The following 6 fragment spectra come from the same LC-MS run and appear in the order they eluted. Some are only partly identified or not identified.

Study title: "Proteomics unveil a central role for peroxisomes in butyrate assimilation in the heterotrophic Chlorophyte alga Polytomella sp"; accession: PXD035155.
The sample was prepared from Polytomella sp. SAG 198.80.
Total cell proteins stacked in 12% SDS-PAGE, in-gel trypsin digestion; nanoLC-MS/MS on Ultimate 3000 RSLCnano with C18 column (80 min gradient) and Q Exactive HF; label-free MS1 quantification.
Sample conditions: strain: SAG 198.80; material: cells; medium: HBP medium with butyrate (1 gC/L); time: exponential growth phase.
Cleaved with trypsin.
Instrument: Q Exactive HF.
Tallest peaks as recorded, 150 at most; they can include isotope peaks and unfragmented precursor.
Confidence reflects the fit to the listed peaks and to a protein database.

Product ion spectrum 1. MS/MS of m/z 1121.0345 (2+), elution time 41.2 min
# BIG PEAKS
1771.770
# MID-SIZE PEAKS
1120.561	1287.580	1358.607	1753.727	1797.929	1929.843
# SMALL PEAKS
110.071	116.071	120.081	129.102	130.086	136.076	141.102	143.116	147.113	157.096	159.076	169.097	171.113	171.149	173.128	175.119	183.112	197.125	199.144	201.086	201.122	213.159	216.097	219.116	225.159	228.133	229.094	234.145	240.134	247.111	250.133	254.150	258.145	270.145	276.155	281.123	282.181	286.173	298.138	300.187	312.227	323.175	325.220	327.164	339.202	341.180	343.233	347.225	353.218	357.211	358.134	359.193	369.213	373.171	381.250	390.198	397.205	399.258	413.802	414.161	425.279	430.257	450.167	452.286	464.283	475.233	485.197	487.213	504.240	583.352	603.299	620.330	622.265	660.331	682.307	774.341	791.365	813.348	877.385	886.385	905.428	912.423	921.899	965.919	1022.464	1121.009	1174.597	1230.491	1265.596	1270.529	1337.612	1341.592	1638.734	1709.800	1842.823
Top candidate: VVISAPSNDAPMFVMGVNNEK + a sodium ion in place of a proton (+21.982 Da) (site open)
Estimated confidence: probable
Observed mass: 2240.054 Da
Ions assigned: 1771.77 y16, 1929.84 y18, 1842.82 y17, 1265.60 y11, 905.43 b9, 886.39 y16++, 1638.73 b16, 877.39 y16-H2O++, 791.37 y7, 660.33 y6, 921.90 y17++, 504.24 y4, 199.14 b2, 171.15 a2, 774.34 y7-NH3, 381.25 b4-H2O, 603.30 y5, 312.23 b3, 390.20 y3, 487.21 y4-NH3, 452.29 b5-H2O, 399.26 b4, 258.15 y2-H2O, 475.23 internal PMFV, 201.12 internal IS, 373.17 y3-NH3, 369.21 internal ISAP, 276.16 y2, 129.10 y1-H2O, 173.13 internal IS-CO, 358.13 internal NNE, 213.16 internal VI, 183.11 internal IS-H2O, 147.11 y1, 229.09 internal NN, 169.10 internal AP, 130.09 y1-NH3, 159.08 internal SA, 120.08 F immonium, 141.10 internal AP-CO, 157.10 internal GV

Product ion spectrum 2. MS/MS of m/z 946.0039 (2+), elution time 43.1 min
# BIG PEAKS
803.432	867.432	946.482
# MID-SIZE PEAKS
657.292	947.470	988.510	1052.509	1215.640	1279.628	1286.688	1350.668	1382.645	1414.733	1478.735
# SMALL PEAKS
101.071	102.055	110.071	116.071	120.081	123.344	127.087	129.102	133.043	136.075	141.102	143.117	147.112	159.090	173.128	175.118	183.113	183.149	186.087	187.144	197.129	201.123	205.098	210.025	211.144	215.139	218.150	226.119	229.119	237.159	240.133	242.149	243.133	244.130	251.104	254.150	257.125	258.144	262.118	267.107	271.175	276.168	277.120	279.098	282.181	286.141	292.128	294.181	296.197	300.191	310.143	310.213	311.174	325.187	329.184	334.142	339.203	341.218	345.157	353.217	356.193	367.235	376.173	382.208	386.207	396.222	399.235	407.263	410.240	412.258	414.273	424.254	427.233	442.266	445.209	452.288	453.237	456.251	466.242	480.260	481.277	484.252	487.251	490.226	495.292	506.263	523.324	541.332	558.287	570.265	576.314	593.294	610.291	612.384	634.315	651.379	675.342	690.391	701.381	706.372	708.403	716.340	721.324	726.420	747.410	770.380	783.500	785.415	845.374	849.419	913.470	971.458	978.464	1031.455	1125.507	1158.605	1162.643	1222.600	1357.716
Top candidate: VTVLGAAGGIGQPLSM[Oxidation]LM[Dioxidation]K
Estimated confidence: probable
PTMs: oxidation on M16 and dioxidation on M18
Calculated monoisotopic mass: 1889.9955 Da
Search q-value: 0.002
Protein: Malate dehydrogenase (PPAR00522_LOCUS17819, A0A6U0Y689)
Position in protein: 27-45
Observed mass: 1889.993 Da
Order not fixed by the main ion series: V1-T2, G5-A6, G11-Q12, M16-L17
Ions assigned: 867.43 y7, 803.43 y7-CH4SO, 1279.63 y12, 1052.51 y9, 1215.64 y12-CH4SO, 988.51 y9-CH4SO, 1478.74 y15, 1414.73 y15-CH4SO, 657.29 y5, 1350.67 y13, 1222.60 y11, 1357.72 y14-CH4SO, 282.18 b3-H2O, 593.29 y5-CH4SO, 849.42 y7-H2O, 978.46 y8-NH3, 570.27 y4, 770.38 y6, 201.12 b2, 708.40 b9-H2O, 506.26 y4-CH4SO, 523.32 b6-H2O, 726.42 b9, 310.14 y2, 183.11 b2-H2O, 721.32 internal PLSM[Oxidation]LM[Dioxidation], 445.21 internal PLSM[Oxidation], 300.19 b3, 341.22 internal VLGA, 242.15 internal LGA, 651.38 b8-H2O, 452.29 b5-H2O, 129.10 y1-H2O, 339.20 internal QPL, 541.33 b6, 257.13 internal GAAG, 173.13 a2, 356.19 internal GIGQ, 183.15 internal PL-CO, 147.11 y1, 211.14 internal PL, 226.12 internal QP, 277.12 internal LM[Dioxidation], 396.22 internal IGQP, 186.09 internal GQ, 101.07 Q immonium

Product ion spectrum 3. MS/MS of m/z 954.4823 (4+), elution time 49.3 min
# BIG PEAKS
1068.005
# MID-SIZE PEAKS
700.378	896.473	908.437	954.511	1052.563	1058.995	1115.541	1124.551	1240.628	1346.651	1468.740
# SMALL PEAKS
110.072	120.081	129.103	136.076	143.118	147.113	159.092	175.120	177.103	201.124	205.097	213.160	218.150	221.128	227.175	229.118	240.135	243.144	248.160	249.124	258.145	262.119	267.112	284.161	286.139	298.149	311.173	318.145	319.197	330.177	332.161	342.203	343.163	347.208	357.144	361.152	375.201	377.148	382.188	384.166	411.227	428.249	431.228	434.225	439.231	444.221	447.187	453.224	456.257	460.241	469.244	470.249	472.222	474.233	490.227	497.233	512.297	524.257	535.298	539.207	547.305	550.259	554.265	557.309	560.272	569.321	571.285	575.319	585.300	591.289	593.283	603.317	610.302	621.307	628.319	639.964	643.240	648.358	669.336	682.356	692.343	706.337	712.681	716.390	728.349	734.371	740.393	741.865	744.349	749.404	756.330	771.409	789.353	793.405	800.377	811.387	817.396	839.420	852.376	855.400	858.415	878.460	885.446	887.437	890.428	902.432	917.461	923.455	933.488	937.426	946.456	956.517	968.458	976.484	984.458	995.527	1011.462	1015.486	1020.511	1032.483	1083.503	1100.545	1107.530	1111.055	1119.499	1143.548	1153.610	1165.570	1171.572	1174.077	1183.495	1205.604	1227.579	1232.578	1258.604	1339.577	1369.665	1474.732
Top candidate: ISTFSEKDPNNIKW[Oxidation]GSAGADIVVESTGVFTTLDTAK
Estimated confidence: favoured
Observed mass: 3813.900 Da
Ions assigned: 1068.01 b20++, 1052.56 y10, 1124.55 b21++, 896.47 y8, 1059.00 b20-H2O++, 1240.63 y12, 908.44 b8, 1346.65 b12, 1468.74 y14, 1115.54 b21-H2O++, 995.53 y9, 1474.73 b13, 1174.08 b22++, 1153.61 y11, 749.40 y7, 1165.57 b22-NH3++, 1369.67 y13, 648.36 y6, 902.43 b16-NH3++, 946.46 b17++, 890.43 b8-H2O, 1205.60 y34+++, 434.23 y4, 319.20 y3, 547.31 y5, 878.46 y8-H2O, 201.12 b2, 229.12 internal DI, 120.08 F immonium, 793.41 b7, 858.42 b15-H2O++, 560.27 b10++, 439.23 internal PNNI, 284.16 b3-H2O, 129.10 y1-H2O, 375.20 y7++, 159.09 W immonium, 258.15 internal EK, 147.11 y1, 431.23 b4-H2O, 249.12 internal TF, 240.14 internal EK-H2O, 218.15 y2, 213.16 internal IV, 221.13 internal TF-CO

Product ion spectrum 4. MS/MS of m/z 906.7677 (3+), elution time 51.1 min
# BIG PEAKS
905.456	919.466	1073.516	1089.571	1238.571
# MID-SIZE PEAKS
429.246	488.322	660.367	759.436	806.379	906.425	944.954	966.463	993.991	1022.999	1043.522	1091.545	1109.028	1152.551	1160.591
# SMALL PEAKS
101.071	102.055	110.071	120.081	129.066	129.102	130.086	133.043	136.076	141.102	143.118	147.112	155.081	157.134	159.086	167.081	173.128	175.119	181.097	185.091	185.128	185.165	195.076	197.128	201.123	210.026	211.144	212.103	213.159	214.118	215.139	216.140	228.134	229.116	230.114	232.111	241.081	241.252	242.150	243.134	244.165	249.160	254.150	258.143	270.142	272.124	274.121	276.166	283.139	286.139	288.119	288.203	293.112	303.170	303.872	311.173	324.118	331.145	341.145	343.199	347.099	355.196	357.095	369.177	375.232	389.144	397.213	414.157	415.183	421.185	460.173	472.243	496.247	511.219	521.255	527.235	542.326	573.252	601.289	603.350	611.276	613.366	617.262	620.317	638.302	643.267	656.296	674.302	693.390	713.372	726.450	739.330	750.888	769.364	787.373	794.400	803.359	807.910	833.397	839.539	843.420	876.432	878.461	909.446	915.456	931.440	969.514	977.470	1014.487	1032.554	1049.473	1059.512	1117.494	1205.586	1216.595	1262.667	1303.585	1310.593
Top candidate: LEGDSATIQVYEETAGLC[Carbamidomethyl]VGDIVTR with a sodium ion in place of a proton (+21.982 Da) (unlocalised)
Estimated confidence: probable
Protein: H(+)-transporting two-sector ATPase (PPAR00522_LOCUS7494, A0A6U0VAK8)
Position in protein: 48-72
Observed mass: 2717.281 Da
Ions assigned: 1089.57 y10, 1238.57 y23++, 919.47 y8, 1073.52 y19++, 1160.59 y11, 1152.55 y21++, 660.37 y6, 966.46 y17++, 759.44 y7, 1109.03 y20++, 1023.00 y18++, 488.32 y4, 1032.55 y9, 787.37 b8, 1310.59 b12-H2O, 1014.49 y18-NH3++, 656.30 b7-H2O, 915.46 b9, 185.17 internal IV-CO, 769.36 b8-H2O, 215.14 a2, 603.35 y5, 573.25 b6, 243.13 b2, 136.08 Y immonium, 674.30 b7, 175.12 y1, 213.16 internal IV, 286.14 internal GDI, 212.10 internal TAG-H2O, 375.23 y3, 276.17 y2, 242.15 internal IQ, 228.13 internal QV, 343.20 internal TIQ, 230.11 internal TAG, 229.12 internal DI, 331.15 internal GLC[Carbamidomethyl], 274.12 internal LC[Carbamidomethyl], 415.18 b4, 201.12 internal VT, 272.12 internal VGD, 216.14 a2 iso1, 133.04 C(cam) immonium, 101.07 Q immonium, 173.13 internal VT-CO, 102.06 E immonium, 129.07 internal AG

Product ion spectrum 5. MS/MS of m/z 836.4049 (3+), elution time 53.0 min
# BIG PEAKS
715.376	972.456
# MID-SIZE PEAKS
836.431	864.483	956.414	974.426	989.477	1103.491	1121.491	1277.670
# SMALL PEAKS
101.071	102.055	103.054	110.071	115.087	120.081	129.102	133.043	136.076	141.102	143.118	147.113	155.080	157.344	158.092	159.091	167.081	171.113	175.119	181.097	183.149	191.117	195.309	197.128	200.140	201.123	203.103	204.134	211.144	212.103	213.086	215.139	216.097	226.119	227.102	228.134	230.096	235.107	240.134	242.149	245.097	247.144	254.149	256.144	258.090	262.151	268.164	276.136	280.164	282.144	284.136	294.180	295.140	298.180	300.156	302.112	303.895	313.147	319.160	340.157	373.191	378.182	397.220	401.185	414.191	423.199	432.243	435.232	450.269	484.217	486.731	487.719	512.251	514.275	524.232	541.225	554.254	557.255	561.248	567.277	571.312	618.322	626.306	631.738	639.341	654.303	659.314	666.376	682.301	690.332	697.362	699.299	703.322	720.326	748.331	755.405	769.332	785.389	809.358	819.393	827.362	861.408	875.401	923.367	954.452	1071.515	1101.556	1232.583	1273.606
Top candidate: AGPNTNGSQFFIC[Carbamidomethyl]TVPTPWLDGK
Estimated confidence: probable
PTMs: carbamidomethylation on C13
Calculated monoisotopic mass: 2506.1951 Da
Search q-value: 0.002
Protein: Peptidyl-prolyl cis-trans isomerase (PPAR00522_LOCUS15291, A0A7S0V5V1)
Position in protein: 111-133
Observed mass: 2506.193 Da
Order not fixed by the main ion series: A1-P3, T5-S8, C13-T17
Ions assigned: 715.38 y6, 974.43 b10, 1103.49 b11-H2O, 956.41 b10-H2O, 1121.49 b11, 1273.61 y11, 827.36 b9, 512.25 internal PWLD, 809.36 b9-H2O, 120.08 F immonium, 432.24 y4, 697.36 y6-H2O, 699.30 b8, 397.22 internal PWL, 618.32 y5, 484.22 internal PNTNG, 319.16 y3, 129.10 y1-H2O, 295.14 internal PNT-H2O, 204.13 y2, 423.20 b5-H2O, 340.16 b4, 226.12 b3, 147.11 y1, 159.09 W immonium, 313.15 internal PNT, 101.07 a2, 133.04 C(cam) immonium

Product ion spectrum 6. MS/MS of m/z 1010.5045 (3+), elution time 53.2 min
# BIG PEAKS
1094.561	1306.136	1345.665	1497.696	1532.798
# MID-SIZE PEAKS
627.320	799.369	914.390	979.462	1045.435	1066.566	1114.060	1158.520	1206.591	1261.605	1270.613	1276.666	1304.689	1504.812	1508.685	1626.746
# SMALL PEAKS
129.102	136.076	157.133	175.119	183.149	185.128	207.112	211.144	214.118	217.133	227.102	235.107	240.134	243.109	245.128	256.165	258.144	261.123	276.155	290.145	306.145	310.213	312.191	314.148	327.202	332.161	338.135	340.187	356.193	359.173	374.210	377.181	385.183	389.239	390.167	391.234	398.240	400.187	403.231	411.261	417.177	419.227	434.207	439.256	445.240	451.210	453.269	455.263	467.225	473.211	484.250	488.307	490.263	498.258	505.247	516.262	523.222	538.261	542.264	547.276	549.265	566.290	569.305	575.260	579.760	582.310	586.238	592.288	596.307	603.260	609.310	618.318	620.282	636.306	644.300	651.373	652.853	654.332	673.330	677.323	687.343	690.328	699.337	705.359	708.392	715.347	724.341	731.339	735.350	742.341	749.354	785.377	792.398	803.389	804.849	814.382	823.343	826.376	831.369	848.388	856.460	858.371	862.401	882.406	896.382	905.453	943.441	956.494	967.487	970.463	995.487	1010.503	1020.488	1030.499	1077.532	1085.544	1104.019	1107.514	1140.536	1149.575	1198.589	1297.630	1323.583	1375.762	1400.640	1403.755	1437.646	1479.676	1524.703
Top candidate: no peptide assigned
Observed mass: 3028.492 Da